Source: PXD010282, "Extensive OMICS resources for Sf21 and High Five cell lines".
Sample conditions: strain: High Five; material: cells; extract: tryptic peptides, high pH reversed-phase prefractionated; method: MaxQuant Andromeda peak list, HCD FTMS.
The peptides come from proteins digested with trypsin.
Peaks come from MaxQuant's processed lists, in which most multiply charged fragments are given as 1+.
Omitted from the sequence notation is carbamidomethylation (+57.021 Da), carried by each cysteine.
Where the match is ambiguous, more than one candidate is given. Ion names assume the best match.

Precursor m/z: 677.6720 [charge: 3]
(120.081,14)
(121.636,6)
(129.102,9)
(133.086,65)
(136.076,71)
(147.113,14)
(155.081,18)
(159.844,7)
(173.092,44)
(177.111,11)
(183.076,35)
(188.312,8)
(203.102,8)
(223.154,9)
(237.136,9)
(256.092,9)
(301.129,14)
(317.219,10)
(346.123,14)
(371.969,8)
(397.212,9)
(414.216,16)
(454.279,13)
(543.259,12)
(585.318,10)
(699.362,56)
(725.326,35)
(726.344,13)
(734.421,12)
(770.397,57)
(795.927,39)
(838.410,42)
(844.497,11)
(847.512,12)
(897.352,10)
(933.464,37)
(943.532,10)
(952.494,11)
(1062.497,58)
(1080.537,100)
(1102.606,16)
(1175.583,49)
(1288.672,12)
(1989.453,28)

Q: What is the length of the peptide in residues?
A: Residues: 17.

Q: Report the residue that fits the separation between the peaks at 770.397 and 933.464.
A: For a gap of 163.067, the match is tyrosine (Y), with residue mass 163.063.

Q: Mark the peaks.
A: 147.113 is y1 +K, 317.219 is y3 +GL, 454.279 is y4 +H, 585.318 is y5 +M, 699.362 is y6 +N, 770.397 is y7 +A, 933.464 is y8 +Y, 1062.497 is y9 +E, 1175.583 is y10 +L, 1288.672 is y11 +I, 129.102 is y1-18, 183.076 is b2-18, 725.326 is b6-18, 838.410 is b7-18, 1080.537 is b9-18, 173.092 is a2, 301.129 is YH internal, 414.216 is LYH internal, 543.259 is ELYH internal, 136.076 is imm. Y

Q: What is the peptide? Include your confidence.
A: EAELYHILEYANMHGLK
Estimated probability: 0.99
Could also be: none found

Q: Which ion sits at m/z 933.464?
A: m/z 933.464 is assigned as y8, that is, the last 8 residues (YANMHGLK), charge 1+.

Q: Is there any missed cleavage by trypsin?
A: Count: 0.

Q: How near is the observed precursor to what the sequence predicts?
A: Referenced to the computed m/z of 677.6717, the error is +0.5 ppm.

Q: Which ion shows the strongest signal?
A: m/z 1080.537 is labelled b9-18, which refers to the first 9 residues (EAELYHILE), charge 1+ after loss of water.